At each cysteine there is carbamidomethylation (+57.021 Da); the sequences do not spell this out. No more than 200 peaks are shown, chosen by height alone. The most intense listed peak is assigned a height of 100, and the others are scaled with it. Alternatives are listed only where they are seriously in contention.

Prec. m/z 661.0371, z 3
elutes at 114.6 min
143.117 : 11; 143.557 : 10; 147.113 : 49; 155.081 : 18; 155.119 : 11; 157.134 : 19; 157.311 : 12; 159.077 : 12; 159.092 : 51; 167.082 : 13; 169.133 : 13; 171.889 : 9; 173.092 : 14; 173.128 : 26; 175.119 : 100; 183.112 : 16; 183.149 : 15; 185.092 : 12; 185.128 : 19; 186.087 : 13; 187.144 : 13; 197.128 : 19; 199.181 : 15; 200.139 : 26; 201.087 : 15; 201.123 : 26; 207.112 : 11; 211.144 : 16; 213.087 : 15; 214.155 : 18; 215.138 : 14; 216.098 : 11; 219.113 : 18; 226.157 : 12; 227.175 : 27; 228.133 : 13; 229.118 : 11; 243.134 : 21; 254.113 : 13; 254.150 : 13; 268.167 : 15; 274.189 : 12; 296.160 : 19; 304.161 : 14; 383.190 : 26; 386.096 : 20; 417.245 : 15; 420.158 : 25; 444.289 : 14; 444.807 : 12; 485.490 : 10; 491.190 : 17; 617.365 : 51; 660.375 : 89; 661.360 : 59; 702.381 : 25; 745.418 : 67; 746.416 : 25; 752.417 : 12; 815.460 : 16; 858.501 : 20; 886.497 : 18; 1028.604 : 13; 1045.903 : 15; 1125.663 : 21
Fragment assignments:
a2	173.092
y1	175.119
b2	201.087
internal PGL	268.167
b3-H2O	296.160
y2	304.161
y3	417.245
y5	617.365
y6	745.418
y6+i	746.416
y7	858.501
y9	1028.604
y10	1125.663
Match: EALASLPSSPGLLQSLLER, 99%
Formula: C87H149N23O29 | Calculated monoisotopic mass: 1980.0892 Da | Error: +0.2 ppm | Cleavages seen: 9 of 18 | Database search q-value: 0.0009 | Organism: Homo sapiens | Residues whose order the peaks leave open: E1-A2, L3-S9, G11-L12, S15-L16

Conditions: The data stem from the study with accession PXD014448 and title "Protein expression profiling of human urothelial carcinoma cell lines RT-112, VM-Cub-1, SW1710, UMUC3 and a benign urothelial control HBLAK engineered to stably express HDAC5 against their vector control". The sample under study is from Homo sapiens. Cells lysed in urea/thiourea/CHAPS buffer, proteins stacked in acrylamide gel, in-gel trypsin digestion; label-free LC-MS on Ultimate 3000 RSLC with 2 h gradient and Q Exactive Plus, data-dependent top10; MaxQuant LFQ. Digestion: trypsin. Peptides were fragmented with HCD.